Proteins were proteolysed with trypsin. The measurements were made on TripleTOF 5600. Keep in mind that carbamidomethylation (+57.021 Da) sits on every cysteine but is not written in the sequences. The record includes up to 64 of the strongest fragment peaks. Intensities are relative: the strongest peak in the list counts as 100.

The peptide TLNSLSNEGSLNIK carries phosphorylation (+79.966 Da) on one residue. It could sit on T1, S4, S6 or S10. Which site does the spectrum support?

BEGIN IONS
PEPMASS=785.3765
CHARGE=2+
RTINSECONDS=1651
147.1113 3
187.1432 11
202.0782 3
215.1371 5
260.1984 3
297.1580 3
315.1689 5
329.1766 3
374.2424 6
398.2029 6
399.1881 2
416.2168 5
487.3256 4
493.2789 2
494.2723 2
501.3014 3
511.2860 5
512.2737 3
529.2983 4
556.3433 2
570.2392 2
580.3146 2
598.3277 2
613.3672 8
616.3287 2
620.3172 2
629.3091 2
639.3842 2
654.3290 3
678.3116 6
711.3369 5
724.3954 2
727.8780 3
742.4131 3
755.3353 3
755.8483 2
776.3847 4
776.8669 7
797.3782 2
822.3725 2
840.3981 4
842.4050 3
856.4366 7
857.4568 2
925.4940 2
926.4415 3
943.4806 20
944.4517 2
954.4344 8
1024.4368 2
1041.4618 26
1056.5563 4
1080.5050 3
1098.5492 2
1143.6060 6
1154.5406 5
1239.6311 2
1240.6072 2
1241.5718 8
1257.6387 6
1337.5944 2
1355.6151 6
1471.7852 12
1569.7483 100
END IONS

There is a fit between y6 at 711.3369, y7 at 840.3981 and y8 at 954.4344 and S10, and none between y6 at 711.3369, y7 at 840.3981 and y8 at 954.4344 and S6. Take y6 at 711.3369, y8 at 954.4344 and y9 at 1041.4618: this evidence fits S10 and not S4. y8 at 954.4344, y9 at 1041.4618 and y11 at 1241.5718: consistent with S10, not with T1. The peptide is TLNSLSNEGS(+79.97)LNIK, with the modification on S10.

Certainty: 99%
Marked peaks: y1 147.1113 | a2 187.1432 | b2 215.1371 | y2 260.1984 | b3 329.1766 | y3 374.2424 | b4-H2O 398.2029 | b4-NH3 399.1881 | b4 416.2168 | y4 487.3256 | a5 501.3014 | b5-H2O 511.2860 | b5-NH3 512.2737 | b5 529.2983 | y5-H3PO4 556.3433 | b6-H2O 598.3277 | y6-H3PO4 613.3672 | b6 616.3287 | y5 654.3290 | y12²⁺ 678.3116 | y6 711.3369 | y7-H3PO4 742.4131 | p-H2O²⁺ 776.3847 | p-NH3²⁺ 776.8669 | y7-H2O 822.3725 | y7 840.3981 | b8-NH3 842.4050 | y8-H3PO4 856.4366 | y9-H3PO4 943.4806 | y8 954.4344 | y9-NH3 1024.4368 | y9 1041.4618 | y10-H3PO4 1056.5563 | b11-H3PO4 1098.5492 | y11-H3PO4 1143.6060 | y10 1154.5406 | y11 1241.5718 | y12-H3PO4 1257.6387 | y12-H2O 1337.5944 | y12 1355.6151 | p 1569.7483